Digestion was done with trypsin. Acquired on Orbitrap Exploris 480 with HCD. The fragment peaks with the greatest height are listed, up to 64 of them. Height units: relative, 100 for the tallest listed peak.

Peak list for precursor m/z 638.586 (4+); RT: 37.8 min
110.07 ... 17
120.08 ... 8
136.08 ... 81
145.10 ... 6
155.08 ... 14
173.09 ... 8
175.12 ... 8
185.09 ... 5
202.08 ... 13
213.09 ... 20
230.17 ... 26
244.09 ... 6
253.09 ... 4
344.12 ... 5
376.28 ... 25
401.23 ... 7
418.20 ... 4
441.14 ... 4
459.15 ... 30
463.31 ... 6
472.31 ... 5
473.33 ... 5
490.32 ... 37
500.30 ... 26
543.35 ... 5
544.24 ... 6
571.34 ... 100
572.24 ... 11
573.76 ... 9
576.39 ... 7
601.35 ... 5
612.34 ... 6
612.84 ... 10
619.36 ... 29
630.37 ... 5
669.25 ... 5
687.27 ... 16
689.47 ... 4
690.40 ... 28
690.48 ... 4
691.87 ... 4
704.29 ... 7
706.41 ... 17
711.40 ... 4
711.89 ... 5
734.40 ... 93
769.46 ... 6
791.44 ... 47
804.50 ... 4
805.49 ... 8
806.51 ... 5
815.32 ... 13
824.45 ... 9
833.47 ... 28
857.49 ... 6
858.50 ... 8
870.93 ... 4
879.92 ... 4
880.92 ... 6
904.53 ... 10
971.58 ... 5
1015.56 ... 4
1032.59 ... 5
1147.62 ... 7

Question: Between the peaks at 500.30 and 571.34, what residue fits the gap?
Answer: The residue matching the gap of 71.04 is alanine (A), residue mass 71.04.

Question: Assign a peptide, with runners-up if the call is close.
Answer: [TMT6plex]-NGVAYVPDMDLDQITAENK[TMT6plex], 0.99

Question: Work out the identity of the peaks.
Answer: [(376.28, "y1"), (490.32, "y2"), (619.36, "y3"), (690.40, "y4"), (791.44, "y5"), (904.53, "y6"), (1032.59, "y7"), (1147.62, "y8"), (401.23, "b2"), (500.30, "b3"), (571.34, "b4"), (734.40, "b5"), (833.47, "b6"), (601.35, "y3-H2O"), (1015.56, "y7-NH3"), (543.35, "a4"), (706.41, "a5"), (145.10, "internal TA-CO"), (155.08, "internal TA-H2O"), (173.09, "internal TA"), (185.09, "internal PD-CO"), (213.09, "internal PD"), (244.09, "internal DQ"), (344.12, "internal PDM"), (459.15, "internal PDMD"), (572.24, "internal PDMDL"), (687.27, "internal PDMDLD"), (136.08, "immonium Y"), (230.17, "whole tag")]
Probably co-isolated: [TMT6plex]-AVLESAGIHDILSK[TMT6plex], 3+, precursor 637.71. Ions: y2 463.31, y3 576.39, y4 689.47, y5 804.50, b7 857.49